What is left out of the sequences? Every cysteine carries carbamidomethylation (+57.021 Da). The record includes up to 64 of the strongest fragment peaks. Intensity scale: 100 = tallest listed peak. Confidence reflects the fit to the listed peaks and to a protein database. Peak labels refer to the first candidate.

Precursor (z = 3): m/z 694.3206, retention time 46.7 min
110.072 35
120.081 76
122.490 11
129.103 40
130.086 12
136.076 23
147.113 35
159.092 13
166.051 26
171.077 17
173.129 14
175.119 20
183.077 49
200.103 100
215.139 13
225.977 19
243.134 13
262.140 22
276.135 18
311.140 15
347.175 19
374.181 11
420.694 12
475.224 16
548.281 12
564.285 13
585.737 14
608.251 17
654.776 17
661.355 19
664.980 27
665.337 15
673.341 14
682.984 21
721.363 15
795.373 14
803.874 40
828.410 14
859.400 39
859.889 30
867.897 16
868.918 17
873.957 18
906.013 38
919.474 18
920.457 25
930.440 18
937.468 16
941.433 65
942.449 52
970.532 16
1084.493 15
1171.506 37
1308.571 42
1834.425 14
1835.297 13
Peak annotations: 147.113: y1 | 262.140: y2 | 608.251: y4 | 1084.493: y8 | 1171.506: y9 | 1308.571: y10 | 654.776: y10++ | 803.874: y13++ | 867.897: y14++ | 941.433: y15++ | 200.103: b2 | 347.175: b3 | 475.224: b4 | 129.103: y1-H2O | 130.086: y1-NH3 | 859.400: y14-NH3++ | 183.077: b2-NH3 | 276.135: internal-QF | 110.072: imm(H) | 120.081: imm(F) | 159.092: imm(W)
Leading candidate: AQFQAQVHSFTDICWDK (confidence 0.99)
Calculated monoisotopic mass: 2079.9473 Da | Share of listed intensity explained: 53% | Bonds covered: 9 of 16 | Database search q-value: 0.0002 | From protein: Mitochondrial import inner membrane translocase subunit (TIMM8B, A0A2U9B3N7) | Taxon: Scophthalmus maximus

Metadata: The sample was taken from Scophthalmus maximus. Recorded for this sample: material: liver lipid droplets; time: 48 hours post-injection; treatment: PBS injection (control). Proteolysis was carried out with trypsin. The measurements used Q Exactive HF as the mass spectrometer and HCD for fragmentation.